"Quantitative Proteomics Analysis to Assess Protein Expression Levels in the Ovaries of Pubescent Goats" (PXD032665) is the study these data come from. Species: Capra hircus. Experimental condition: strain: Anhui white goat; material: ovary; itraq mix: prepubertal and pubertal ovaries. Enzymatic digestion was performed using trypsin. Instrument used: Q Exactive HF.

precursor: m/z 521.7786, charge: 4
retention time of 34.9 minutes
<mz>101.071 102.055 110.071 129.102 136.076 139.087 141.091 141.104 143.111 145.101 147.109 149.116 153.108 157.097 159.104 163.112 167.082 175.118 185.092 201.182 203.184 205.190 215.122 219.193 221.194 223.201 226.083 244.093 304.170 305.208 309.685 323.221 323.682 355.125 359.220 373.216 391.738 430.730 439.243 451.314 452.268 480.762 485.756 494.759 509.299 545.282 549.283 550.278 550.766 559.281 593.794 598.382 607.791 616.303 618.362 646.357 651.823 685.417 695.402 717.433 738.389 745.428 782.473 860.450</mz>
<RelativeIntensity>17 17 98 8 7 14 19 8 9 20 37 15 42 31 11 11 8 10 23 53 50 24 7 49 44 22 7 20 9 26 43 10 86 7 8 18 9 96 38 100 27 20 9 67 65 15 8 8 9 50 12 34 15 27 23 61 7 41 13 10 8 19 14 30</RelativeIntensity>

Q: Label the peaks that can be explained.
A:
451.314 → y1 +K(itraq8)
598.382 → y2 +F
685.417 → y3 +S
782.473 → y4 +P
391.738 → y4(2+)
509.299 → b2 +(itraq8)-FG
646.357 → b3 +H
323.682 → b3(2+)
745.428 → b4 +V
373.216 → b4(2+)
860.450 → b5 +D
430.730 → b5(2+)
494.759 → b6(2+) +Q
559.281 → b7(2+) +E
616.303 → b8(2+) +N
651.823 → b9(2+) +A
485.756 → b6-18(2+)
550.278 → b7-18(2+)
550.766 → b7-17(2+)
607.791 → b8-17(2+)
618.362 → a3
717.433 → a4
157.097 → PS-28 internal
167.082 → PS-18 internal
185.092 → PS internal
244.093 → DQ internal
101.071 → immonium Q
102.055 → immonium E
110.071 → immonium H

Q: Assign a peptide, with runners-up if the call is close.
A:
#1 (itraq8)-FGHVDQENAPSFK(itraq8) (confidence 0.99)

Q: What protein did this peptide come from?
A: E3 SUMO-protein ligase RanBP2 (RANBP2, A0A452EEB3), residues 1720 to 1732 (not unique: other genes encoding it, 1).

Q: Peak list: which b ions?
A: b2, b3, b4, b5, b6, b7, b8 and b9.

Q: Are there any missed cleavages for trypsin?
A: None.